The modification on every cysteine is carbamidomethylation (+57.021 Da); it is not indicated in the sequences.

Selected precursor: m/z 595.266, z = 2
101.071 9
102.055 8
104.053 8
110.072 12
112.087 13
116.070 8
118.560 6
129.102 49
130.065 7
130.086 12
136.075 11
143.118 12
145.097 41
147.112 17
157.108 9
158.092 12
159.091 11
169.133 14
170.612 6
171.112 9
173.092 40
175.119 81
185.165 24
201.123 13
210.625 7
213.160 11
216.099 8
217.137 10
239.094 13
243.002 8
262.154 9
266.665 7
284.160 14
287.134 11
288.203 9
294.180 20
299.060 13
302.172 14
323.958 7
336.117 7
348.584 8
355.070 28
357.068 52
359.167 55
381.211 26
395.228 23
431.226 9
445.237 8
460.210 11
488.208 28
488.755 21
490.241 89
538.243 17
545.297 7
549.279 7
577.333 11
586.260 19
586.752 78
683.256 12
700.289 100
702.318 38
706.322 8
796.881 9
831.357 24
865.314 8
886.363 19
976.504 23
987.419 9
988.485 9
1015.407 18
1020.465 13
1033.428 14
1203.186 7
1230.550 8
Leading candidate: RSDEPDWER
Match confidence: 0.99
PTMs: none
Formula: C49H72N16O19
Monoisotopic mass: 1188.5160 Da
Explained intensity: 46%
Bonds covered: 6 of 8
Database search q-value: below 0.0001
From protein: Protein kinase domain-containing protein (AXG93_3310s1170, A0A176W0X2)
Location: 504-512
Taxon: Marchantia polymorpha
Order taken from the database: S2-D3, P5-D6
Fragment ions: b(6)+ (700.29) | y(3)+ (490.24) | y(1)+ (175.12) | precursor-NH3++ (586.75) | b(3)+ (359.17) | y(5)+ (702.32) | b(4)+ (488.21) | y(6)+ (831.36) | precursor-H2O++ (586.26) | b(7)+ (886.36) | b(8)+ (1015.41) | y(8)+ (1033.43) | immonium R-NH3 (112.09) | y(1)-NH3+ (158.09) | b(6)-NH3+ (683.26) | y(2)-NH3+ (287.13) | immonium W (159.09) | a(8)+ (987.42) | y(1)-H2O+ (157.11) | immonium E (102.06)

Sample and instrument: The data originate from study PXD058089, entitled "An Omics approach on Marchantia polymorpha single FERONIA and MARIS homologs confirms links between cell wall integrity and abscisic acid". Sample from Marchantia polymorpha. Recorded for this sample: run type: fraction series; material: thallus with rhizoids; pooled conditions: Tak-1, Tak-2, Mpfer-1, Mpmri-1; extract: strong cation exchange fractionation; fraction: SCX fraction 8. Digested with trypsin. How were the spectra acquired? On Q Exactive Plus, using HCD.